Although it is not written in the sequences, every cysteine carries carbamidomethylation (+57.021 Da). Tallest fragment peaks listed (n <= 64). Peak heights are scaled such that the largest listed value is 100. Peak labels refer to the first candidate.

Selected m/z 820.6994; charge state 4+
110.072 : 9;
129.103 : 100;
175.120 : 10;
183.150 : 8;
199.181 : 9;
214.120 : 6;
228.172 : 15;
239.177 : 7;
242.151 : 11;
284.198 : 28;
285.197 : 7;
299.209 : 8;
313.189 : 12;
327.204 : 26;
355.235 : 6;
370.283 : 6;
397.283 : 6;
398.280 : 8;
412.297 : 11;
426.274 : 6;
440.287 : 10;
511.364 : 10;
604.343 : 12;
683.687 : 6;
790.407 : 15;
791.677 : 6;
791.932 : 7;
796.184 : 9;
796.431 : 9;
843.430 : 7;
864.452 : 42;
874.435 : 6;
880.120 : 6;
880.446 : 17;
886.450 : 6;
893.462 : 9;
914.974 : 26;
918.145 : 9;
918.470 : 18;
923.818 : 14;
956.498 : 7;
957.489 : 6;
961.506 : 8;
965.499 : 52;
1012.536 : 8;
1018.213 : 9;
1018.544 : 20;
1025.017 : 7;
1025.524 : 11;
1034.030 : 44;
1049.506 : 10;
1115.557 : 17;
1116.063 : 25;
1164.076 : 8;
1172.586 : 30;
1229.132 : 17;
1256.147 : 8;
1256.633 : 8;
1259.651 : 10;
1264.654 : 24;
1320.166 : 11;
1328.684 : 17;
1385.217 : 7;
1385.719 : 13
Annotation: 175.12 is y1, 604.34 is y5, 790.41 is y7, 918.47 is y8, 1049.51 is y9, 1259.65 is y11, 864.45 is y15++, 914.97 is y16++, 965.50 is y17++, 1034.03 is y18++, 1115.56 is y19++, 1172.59 is y20++, 1229.13 is y21++, 1264.65 is y22++, 843.43 is y22+++, 1328.68 is y23++, 1385.22 is y24++, 923.82 is y24+++, 961.51 is y25+++, 1018.21 is y27+++, 228.17 is b2, 285.20 is b3, 398.28 is b4, 511.36 is b5, 956.50 is y17-H2O++, 1025.02 is y18-H2O++, 1025.52 is y18-NH3++, 1164.08 is y20-NH3++, 1256.15 is y22-NH3++, 1320.17 is y23-NH3++, 370.28 is a4, 242.15 is int. IQ, 284.20 is int. GLI, 299.21 is int. KGL, 313.19 is int. IQA, 355.24 is int. IIQ, 397.28 is int. GLII, 412.30 is int. KGLI, 426.27 is int. IIQA, 110.07 is immonium H, 1018.54 is y27+++ iso1, 1116.06 is y19++ iso1, 1385.72 is y24++ iso1
Peptide call: VKGLIIQALNYHTTPSRQPLMQGEQTSIR, high
Mods: none
Chemical formula: C143H239N43O43S
Theoretical neutral mass: 3278.7558 Da
Precursor error: +3.9 ppm
Order not shown by the fragments: V1-K2, P15-Q18, P19-L20, G23-E24, Q25-I28

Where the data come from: Organism of origin: Homo sapiens. The protein sample was treated with trypsin for digestion. Fragmentation | HCD.